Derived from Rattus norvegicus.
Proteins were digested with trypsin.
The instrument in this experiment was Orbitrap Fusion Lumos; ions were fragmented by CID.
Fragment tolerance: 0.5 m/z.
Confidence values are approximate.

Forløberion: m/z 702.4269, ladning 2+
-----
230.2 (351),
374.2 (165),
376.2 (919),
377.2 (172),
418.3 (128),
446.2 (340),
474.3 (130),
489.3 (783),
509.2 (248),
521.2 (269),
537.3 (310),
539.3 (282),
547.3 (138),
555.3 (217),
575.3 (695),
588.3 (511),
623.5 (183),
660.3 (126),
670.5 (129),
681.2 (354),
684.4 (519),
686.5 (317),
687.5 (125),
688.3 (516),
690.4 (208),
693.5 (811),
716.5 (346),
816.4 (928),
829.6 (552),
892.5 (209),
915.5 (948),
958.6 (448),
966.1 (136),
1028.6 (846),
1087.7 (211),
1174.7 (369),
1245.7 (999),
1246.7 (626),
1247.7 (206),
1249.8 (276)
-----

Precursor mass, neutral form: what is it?
1402.839 Da, i.e. (m/z − 1.00728) × 2.

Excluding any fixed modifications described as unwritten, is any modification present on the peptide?
Yes - a TMT 6/10/11-plex tag on the N-terminus and a TMT 6/10/11-plex tag on K8.

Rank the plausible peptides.
[TMT6plex]-SEELQVIK[TMT6plex] (0.99)

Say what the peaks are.
| m/z | ion |
|---|---|
| 376.2 | y1 |
| 377.2 | y1+i |
| 418.3 | a2 |
| 446.2 | b2 |
| 489.3 | y2 |
| 547.3 | a3 |
| 575.3 | b3 |
| 588.3 | y3 |
| 660.3 | a4 |
| 688.3 | b4 |
| 693.5 | p-H2O(2+) |
| 716.5 | y4 |
| 816.4 | b5 |
| 829.6 | y5 |
| 915.5 | b6 |
| 958.6 | y6 |
| 1028.6 | b7 |
| 1087.7 | y7 |